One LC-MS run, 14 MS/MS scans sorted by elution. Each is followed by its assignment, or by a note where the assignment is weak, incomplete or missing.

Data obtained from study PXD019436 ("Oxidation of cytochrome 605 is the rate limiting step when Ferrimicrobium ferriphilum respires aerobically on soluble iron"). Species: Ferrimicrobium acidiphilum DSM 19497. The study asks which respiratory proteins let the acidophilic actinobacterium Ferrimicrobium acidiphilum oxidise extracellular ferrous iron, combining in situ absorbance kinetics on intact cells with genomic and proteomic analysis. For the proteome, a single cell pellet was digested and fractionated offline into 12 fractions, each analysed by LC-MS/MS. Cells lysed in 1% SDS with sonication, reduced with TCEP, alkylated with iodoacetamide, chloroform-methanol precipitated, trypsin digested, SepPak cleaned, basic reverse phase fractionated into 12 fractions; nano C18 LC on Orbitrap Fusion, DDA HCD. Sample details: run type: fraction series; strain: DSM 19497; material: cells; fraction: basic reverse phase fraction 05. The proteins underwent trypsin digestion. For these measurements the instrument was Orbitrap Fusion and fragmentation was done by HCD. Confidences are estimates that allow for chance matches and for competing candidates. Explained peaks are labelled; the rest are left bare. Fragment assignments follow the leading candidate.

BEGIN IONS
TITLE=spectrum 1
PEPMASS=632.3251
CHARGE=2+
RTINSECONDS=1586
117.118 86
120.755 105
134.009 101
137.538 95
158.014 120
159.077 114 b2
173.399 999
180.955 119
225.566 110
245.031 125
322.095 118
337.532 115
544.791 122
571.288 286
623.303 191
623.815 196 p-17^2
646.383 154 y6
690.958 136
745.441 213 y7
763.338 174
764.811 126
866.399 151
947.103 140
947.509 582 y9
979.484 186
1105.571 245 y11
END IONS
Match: SASASDVTVDALK (0.85); anything else (0.15)
Intensity explained: 29% | Backbone bonds with an ion: 4 of 12 | Cleavage: one end was not made by the enzyme | Residues whose order the peaks leave open: S1-A2, S3-A4, S5-D6, T8-K13

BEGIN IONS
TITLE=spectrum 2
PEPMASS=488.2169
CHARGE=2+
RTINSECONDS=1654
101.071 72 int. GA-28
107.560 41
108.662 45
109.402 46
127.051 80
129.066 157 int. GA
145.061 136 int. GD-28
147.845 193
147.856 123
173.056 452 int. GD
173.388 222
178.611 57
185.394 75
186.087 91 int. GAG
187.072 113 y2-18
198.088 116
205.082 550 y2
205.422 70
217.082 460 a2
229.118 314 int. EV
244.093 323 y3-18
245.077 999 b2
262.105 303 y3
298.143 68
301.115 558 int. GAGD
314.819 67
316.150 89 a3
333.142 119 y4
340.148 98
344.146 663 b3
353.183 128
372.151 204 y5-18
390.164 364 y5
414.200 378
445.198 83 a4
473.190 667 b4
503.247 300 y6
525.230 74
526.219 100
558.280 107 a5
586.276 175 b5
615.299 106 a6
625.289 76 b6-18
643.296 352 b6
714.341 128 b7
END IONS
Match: DEVELGAGDA (0.99)
Intensity explained: 80% | Backbone bonds with an ion: 7 of 9 | Cleavage: one end was not made by the enzyme | Residues whose order the peaks leave open: D1-E2, D9-A10

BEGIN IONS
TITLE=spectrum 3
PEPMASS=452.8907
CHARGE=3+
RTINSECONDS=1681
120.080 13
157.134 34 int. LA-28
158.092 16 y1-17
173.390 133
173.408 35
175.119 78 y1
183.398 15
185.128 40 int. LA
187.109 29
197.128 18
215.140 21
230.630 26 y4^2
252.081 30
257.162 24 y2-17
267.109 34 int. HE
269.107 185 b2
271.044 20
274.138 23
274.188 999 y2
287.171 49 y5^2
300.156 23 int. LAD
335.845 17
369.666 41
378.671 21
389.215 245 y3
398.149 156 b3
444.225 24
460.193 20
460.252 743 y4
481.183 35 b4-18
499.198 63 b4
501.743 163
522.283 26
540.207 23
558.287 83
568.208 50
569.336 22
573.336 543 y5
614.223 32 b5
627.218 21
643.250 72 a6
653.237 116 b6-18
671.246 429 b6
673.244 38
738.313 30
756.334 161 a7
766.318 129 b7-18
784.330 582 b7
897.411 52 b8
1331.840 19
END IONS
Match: MHETN[+0.9840]GLLADVR (0.99)
Intensity explained: 84% | Backbone bonds with an ion: 10 of 11 | Residues whose order the peaks leave open: M1-H2

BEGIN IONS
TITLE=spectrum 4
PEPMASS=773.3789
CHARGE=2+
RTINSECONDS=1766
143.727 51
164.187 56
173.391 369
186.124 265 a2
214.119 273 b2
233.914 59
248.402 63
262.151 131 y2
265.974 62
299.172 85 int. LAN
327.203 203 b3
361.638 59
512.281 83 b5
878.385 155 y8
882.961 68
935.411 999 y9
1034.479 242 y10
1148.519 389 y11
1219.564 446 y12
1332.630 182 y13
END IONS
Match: NVLANVGGDDITDSR (0.99)
Intensity explained: 81% | Backbone bonds with an ion: 7 of 14 | Cleavage: one end was not made by the enzyme | Residues whose order the peaks leave open: N1-V2, G8-D13, S14-R15

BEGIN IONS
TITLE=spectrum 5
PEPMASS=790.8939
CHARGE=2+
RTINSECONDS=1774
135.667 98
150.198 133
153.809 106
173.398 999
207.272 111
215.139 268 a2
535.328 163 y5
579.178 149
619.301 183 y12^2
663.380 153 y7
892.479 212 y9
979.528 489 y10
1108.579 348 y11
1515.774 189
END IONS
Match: ELTEESTQGAGFLAK (0.90)
Intensity explained: 50% | Backbone bonds with an ion: 6 of 14 | Cleavage: one end was not made by the enzyme | Residues whose order the peaks leave open: E1-T3, T7-Q8, G9-A10, G11-K15

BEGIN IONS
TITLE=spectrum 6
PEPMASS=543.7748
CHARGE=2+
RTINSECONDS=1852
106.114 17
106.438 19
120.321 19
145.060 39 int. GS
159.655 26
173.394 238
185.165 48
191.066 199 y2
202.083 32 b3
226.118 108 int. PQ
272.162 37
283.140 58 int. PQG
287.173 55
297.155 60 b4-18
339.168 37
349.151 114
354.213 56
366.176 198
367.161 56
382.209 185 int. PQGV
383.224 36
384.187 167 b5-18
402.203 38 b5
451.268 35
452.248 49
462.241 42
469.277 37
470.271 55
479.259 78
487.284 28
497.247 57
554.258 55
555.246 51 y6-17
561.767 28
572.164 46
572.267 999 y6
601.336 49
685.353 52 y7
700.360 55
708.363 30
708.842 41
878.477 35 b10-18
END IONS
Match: GGSLSIPQGVN[+0.9840]G (0.80); anything else (0.20)

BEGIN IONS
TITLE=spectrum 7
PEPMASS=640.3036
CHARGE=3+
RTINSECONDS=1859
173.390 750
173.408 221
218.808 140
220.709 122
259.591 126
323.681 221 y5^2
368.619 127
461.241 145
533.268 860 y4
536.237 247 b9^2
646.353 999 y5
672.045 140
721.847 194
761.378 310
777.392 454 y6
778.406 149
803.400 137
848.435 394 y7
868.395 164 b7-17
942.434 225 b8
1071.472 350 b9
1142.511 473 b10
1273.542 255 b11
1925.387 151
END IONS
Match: QVHLYEDGEAMIQQ[+0.9840]TR (0.50); QVHLYEDGEAMIQ[+0.9840]QTR (0.40)

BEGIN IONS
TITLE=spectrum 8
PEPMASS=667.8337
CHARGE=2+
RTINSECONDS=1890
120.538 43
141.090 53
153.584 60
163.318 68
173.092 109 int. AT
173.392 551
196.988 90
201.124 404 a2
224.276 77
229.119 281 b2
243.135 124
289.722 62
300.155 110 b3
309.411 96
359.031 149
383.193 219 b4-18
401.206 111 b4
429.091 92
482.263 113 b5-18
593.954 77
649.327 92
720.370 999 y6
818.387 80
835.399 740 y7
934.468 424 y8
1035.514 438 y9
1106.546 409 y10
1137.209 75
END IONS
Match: DIATVDPEGYVR (0.90)
Intensity explained: 71% | Backbone bonds with an ion: 5 of 11 | Cleavage: one end was not made by the enzyme | Residues whose order the peaks leave open: D1-I2, P7-R12

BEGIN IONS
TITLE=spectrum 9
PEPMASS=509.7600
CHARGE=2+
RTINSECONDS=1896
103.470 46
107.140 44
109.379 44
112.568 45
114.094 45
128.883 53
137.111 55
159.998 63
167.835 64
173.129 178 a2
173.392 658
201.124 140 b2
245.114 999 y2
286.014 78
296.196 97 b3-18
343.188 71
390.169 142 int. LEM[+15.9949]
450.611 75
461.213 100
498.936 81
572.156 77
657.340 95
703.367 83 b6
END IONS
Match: VTILEM[+15.9949]APE (0.75); anything else (0.25)

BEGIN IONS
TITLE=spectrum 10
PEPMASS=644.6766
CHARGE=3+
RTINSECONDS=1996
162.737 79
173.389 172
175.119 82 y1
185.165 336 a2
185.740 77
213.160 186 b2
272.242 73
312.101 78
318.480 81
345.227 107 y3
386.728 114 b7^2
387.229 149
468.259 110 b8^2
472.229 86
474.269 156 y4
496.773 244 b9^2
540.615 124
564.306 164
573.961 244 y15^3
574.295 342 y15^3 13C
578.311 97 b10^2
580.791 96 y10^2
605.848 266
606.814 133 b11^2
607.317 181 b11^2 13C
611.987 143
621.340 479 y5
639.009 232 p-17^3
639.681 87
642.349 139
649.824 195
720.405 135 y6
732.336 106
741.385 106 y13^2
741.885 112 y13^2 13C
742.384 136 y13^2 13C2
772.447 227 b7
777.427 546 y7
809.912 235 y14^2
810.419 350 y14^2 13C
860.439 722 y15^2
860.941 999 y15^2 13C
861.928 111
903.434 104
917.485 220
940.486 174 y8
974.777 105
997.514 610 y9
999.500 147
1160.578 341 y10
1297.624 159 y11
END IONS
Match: VLTHALHYGYGVFEGIR (0.99)
Intensity explained: 75% | Backbone bonds with an ion: 13 of 16 | Cleavage: one end was not made by the enzyme | Residues whose order the peaks leave open: V1-L2, A5-L6, G15-I16

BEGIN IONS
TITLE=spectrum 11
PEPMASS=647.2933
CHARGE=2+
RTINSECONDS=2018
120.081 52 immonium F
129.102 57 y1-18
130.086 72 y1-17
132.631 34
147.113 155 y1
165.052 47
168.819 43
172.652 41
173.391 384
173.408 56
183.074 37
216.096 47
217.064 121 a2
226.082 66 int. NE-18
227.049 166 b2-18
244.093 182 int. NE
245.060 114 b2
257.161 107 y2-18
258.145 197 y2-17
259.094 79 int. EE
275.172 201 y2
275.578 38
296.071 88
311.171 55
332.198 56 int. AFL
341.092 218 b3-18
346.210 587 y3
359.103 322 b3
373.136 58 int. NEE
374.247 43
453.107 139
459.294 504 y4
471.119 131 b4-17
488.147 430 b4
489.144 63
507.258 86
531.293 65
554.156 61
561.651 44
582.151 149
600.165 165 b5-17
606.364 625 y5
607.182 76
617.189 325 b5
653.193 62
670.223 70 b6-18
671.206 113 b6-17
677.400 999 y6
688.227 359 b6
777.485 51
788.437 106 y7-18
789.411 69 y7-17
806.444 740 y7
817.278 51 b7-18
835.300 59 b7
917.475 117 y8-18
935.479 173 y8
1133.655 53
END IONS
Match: C[+39.9949]TNEEAFLAQK (0.75); anything else (0.25)

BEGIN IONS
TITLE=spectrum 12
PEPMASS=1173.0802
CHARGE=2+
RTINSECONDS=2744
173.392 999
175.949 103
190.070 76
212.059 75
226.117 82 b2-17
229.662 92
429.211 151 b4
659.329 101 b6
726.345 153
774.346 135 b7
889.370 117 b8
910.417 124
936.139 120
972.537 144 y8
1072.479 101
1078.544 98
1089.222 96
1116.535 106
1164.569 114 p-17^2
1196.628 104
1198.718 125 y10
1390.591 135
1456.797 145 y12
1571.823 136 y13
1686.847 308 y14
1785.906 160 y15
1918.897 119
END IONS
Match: NKADMVDDEELLDLVELEVR (0.90)
Intensity explained: 41% | Backbone bonds with an ion: 7 of 19 | Cleavage: one end was not made by the enzyme | Residues whose order the peaks leave open: N1-D4, D13-R20

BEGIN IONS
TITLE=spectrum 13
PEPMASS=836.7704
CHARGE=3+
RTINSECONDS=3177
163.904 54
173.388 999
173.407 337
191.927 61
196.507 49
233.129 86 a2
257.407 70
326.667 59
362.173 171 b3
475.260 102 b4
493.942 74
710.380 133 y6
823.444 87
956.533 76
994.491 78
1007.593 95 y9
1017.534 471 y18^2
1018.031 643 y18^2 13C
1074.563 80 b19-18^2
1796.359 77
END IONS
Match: PYTLPATWDDDLLAILMHVRPA (0.60); anything else (0.40)

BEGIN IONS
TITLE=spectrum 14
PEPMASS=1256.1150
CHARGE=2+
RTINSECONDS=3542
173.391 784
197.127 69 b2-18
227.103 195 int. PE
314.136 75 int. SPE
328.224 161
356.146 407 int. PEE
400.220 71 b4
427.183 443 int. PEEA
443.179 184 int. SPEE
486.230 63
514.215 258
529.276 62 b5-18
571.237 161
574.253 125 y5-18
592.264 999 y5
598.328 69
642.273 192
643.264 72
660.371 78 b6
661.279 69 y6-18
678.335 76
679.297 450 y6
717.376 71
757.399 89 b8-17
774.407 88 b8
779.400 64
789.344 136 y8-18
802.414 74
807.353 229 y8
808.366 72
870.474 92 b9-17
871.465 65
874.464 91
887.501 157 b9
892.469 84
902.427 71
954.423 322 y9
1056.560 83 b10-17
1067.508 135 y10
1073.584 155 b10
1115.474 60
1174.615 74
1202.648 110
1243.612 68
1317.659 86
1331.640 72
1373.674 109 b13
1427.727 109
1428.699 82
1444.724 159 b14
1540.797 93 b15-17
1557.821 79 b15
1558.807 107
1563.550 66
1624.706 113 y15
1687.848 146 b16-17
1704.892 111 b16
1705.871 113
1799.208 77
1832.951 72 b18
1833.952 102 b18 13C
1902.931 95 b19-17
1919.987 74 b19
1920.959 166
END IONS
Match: TLNAFLGGLWQDGALFGASPEEAF (0.90)
Intensity explained: 62% | Backbone bonds with an ion: 11 of 23 | Cleavage: one end was not made by the enzyme | Residues whose order the peaks leave open: T1-A4, F5-L6, Q11-G13, G17-A18, P20-F24